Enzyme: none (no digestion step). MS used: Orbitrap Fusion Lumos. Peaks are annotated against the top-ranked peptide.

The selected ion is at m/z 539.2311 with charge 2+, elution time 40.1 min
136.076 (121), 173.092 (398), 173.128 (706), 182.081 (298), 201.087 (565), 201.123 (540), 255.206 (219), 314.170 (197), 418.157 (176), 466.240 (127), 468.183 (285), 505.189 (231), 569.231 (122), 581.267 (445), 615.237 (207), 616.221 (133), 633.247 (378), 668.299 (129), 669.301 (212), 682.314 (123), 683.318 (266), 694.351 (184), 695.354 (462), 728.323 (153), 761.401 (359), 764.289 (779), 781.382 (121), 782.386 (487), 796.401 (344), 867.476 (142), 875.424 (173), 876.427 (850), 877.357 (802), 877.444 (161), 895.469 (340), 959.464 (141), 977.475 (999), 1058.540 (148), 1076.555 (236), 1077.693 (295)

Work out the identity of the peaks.
418.157: y(3) +HMM, 505.189: y(4) +S, 633.247: y(5) +Q, 764.289: y(6) +M, 201.087: b(2) +AE, 314.170: b(3) +L, 615.237: y(5)-18, 616.221: y(5)-17, 173.092: a(2)

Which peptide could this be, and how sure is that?
AELMQSHMM (high)

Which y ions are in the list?
y3, y4, y5 and y6.

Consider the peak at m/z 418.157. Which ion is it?
The peak at m/z 418.157 is assigned to y(3), which represents the last 3 residues (HMM), charge 1+.

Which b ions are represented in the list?
b2 and b3.